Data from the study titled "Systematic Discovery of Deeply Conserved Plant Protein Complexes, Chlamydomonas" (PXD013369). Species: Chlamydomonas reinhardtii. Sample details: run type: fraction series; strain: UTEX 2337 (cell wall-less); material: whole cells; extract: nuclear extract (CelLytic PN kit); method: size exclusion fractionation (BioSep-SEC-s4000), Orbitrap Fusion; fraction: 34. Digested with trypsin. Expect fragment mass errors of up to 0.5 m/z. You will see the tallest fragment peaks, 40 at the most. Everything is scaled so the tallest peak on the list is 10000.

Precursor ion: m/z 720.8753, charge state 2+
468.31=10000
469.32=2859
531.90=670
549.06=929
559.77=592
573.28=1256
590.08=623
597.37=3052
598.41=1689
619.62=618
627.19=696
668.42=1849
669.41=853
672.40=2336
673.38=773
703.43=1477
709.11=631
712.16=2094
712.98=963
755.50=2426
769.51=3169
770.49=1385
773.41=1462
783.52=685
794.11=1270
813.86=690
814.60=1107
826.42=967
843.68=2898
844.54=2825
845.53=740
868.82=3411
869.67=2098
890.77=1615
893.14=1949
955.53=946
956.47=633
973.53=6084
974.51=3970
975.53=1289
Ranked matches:
  AAADMLVTAEPPVR 0.90
Modified residues: none
Formula: C62H105N17O20S
Mass error: -5.7 ppm
Share of listed intensity explained: 61%
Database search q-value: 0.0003
Precursor neutral mass: 1439.736 Da
Annotated peaks: 468.31 = y4, 973.53 = b10, 974.51 = b10 isotope, 769.51 = y7, 597.37 = y5, 469.32 = y4 isotope, 755.50 = b8-H2O, 672.40 = b7, 712.16 = prec-H2O++, 668.42 = y6, 773.41 = b8, 770.49 = y7 isotope, 573.28 = b6, 826.42 = b9-H2O, 955.53 = b10-H2O, 669.41 = y6 isotope, 673.38 = b7 isotope, 956.47 = b10-H2O isotope